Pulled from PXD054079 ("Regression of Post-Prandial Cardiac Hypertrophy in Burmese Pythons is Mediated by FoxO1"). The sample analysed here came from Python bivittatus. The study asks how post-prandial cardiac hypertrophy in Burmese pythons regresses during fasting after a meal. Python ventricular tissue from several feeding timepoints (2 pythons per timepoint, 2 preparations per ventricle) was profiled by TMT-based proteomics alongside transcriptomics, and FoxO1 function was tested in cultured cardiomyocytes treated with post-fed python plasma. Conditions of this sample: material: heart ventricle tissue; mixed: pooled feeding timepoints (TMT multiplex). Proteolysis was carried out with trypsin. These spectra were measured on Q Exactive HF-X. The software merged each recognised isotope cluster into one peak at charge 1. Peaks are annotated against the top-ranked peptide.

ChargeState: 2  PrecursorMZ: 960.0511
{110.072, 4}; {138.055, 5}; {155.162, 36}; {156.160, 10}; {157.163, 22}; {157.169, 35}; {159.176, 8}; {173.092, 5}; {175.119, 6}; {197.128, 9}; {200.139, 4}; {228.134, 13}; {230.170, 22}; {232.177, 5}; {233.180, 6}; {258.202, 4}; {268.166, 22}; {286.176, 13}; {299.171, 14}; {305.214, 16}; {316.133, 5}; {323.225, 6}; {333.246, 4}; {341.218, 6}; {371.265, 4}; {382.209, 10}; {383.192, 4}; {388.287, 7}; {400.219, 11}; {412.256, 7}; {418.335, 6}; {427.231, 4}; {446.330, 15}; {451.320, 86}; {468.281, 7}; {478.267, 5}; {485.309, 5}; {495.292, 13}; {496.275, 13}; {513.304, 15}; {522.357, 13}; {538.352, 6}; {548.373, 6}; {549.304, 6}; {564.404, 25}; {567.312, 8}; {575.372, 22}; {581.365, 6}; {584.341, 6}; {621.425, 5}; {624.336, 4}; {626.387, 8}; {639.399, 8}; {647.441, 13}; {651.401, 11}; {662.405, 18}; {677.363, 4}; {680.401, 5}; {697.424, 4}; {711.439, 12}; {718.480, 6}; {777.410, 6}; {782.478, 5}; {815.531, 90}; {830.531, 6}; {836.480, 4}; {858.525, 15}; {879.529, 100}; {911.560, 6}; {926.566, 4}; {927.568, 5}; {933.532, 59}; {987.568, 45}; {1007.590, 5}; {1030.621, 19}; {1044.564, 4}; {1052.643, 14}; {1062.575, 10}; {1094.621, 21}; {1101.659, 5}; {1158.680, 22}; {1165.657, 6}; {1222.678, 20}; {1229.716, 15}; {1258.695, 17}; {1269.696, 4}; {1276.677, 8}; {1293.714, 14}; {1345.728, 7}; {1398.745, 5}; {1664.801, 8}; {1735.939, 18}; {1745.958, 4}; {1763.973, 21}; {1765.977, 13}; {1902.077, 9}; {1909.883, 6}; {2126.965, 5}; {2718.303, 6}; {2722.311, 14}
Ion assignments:
451.320	y(1)
564.404	y(2)
711.439	y(3)
782.478	y(4)
879.529	y(5)
1007.590	y(6)
1094.621	y(7)
1165.657	y(8)
1222.678	y(9)
1293.714	y(10)
286.176	b(3)
513.304	b(5)
626.387	b(6)
697.424	b(7)
647.441	y(3)-64
718.480	y(4)-64
815.531	y(5)-64
1030.621	y(7)-64
1101.659	y(8)-64
1158.680	y(9)-64
1229.716	y(10)-64
1276.677	y(10)-17
197.128	b(2)-18
268.166	b(3)-18
495.292	b(5)-18
496.275	b(5)-17
680.401	b(7)-17
485.309	a(5)
299.171	internal ALN
316.133	internal PAM[Oxidation]
341.218	internal LNL
400.219	internal TALN
412.256	internal ALNL
305.214	intact tag
Peptide call: ITALNLAGASQPAM[Oxidation]IK[TMTpro], probability 60% or ITANLLAGASQPAM[Oxidation]IK[TMTpro], probability 40%
These differ by one swap of neighbours.
Observed mass: 1918.088 Da